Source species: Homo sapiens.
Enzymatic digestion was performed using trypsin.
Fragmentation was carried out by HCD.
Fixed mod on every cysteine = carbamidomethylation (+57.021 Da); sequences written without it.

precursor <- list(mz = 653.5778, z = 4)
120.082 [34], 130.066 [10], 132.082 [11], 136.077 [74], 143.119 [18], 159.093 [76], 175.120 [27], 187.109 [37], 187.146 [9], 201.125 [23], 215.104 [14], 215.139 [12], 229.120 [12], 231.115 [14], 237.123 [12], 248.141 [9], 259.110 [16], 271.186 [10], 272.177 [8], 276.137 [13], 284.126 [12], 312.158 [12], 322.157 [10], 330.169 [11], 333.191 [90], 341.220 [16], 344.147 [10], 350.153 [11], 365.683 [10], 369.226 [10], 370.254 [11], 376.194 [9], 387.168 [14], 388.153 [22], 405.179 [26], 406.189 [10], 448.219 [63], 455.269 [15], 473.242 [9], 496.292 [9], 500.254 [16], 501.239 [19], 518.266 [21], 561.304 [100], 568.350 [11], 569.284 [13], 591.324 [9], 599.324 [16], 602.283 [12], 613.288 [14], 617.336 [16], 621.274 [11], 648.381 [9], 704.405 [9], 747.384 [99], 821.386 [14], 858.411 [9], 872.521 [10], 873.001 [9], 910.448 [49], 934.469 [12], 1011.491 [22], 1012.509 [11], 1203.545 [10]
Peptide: QFEIVSNGPADTLDLTYWIDGTR
ID confidence: confident, 99%
Alternative assignments: n/a
Modified residues: none
Formula: C117H175N29O39
Monoisotopic mass: 2610.2602 Da
Explained intensity: 75%
Bonds covered: 11 of 22
Protein: Thrombospondin-2 (THBS2, P35442)
Taxon: Homo sapiens
Neutral mass: 2610.282 Da
Assigned peaks:
120.082 [34] (Imm-F), 130.066 [10] (?), 132.082 [11] (?), 136.077 [74] (Imm-Y), 143.119 [18] (?), 159.093 [76] (Imm-W), 175.120 [27] (y1), 187.109 [37] (internal-VS), 187.146 [9] (internal-TL-CO), 201.125 [23] (internal-LD-CO), 215.104 [14] (?), 215.139 [12] (internal-TL), 229.120 [12] (internal-LD), 231.115 [14] (?), 237.123 [12] (?), 248.141 [9] (a2), 259.110 [16] (b2-NH3), 271.186 [10] (?), 272.177 [8] (?), 276.137 [13] (b2), 284.126 [12] (internal-PAD), 312.158 [12] (internal-DTL-H2O), 322.157 [10] (internal-YW-CO), 330.169 [11] (internal-DTL), 333.191 [90] (y3), 341.220 [16] (?), 344.147 [10] (?), 350.153 [11] (internal-YW), 365.683 [10] (y6-NH3 2+), 369.226 [10] (?), 370.254 [11] (?), 376.194 [9] (?), 387.168 [14] (b3-H2O), 388.153 [22] (b3-NH3), 405.179 [26] (b3), 406.189 [10] (?), 448.219 [63] (y4), 455.269 [15] (?), 473.242 [9] (?), 496.292 [9] (?), 500.254 [16] (b4-H2O), 501.239 [19] (b4-NH3), 518.266 [21] (b4), 561.304 [100] (y5), 568.350 [11] (?), 569.284 [13] (?), 591.324 [9] (?), 599.324 [16] (b5-H2O), 602.283 [12] (?), 613.288 [14] (internal-PADTLD), 617.336 [16] (b5), 621.274 [11] (?), 648.381 [9] (?), 704.405 [9] (?), 747.384 [99] (y6), 821.386 [14] (?), 858.411 [9] (b8-NH3), 872.521 [10] (?), 873.001 [9] (?), 910.448 [49] (y7), 934.469 [12] (?), 1011.491 [22] (y8), 1012.509 [11] (?), 1203.545 [10] (?)